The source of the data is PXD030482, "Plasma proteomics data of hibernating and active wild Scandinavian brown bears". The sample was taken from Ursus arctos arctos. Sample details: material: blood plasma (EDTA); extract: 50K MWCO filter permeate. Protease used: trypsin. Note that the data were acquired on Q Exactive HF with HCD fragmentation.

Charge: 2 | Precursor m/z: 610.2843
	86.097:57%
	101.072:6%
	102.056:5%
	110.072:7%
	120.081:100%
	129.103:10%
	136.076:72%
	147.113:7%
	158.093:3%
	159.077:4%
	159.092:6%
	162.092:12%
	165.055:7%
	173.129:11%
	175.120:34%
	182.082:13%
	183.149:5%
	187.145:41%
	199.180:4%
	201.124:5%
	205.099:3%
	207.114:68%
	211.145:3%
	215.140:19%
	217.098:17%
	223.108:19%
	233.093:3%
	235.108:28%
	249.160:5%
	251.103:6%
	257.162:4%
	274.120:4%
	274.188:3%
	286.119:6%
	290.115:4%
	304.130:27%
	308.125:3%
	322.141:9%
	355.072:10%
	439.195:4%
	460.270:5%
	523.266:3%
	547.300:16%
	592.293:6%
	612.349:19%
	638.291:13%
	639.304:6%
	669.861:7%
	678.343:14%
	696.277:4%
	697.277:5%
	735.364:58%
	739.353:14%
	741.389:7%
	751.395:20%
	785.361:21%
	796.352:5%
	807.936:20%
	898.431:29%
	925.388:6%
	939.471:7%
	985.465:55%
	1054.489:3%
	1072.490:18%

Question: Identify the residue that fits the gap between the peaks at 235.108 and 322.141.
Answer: Observed difference: 87.033. Matching residue: serine (S). Residue mass: 87.032.

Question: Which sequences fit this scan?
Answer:
#1 FSSYGMSWVR: very high

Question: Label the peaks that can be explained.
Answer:
120.08 → imm. F
136.08 → imm. Y
158.09 → y1-NH3+
159.09 → imm. W
175.12 → y1+
207.11 → a2+
217.10 → b2-H2O+
223.11 → internal-SY-CO
233.09 → internal-SY-H2O
235.11 → b2+
251.10 → internal-SY
257.16 → y2-NH3+
274.12 → internal-SW
274.19 → y2+
290.12 → internal-SYG-H2O
304.13 → b3-H2O+
308.13 → internal-SYG
322.14 → b3+
460.27 → y3+
547.30 → y4+
678.34 → y5+
735.36 → y6+
898.43 → y7+
985.47 → y8+
1054.49 → y9-H2O+
1072.49 → y9+

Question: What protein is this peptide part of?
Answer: Immunoglobulin V-set domain-containing protein (A0A452QXH8, Ursus americanus), residues 48 to 57 (shared; other genes: 4).

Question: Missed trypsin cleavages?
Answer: No missed sites.

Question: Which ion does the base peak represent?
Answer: m/z 120.081 is imm. F: the immonium ion of phenylalanine.

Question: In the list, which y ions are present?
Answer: y1, y2, y3, y4, y5, y6, y7, y8 and y9.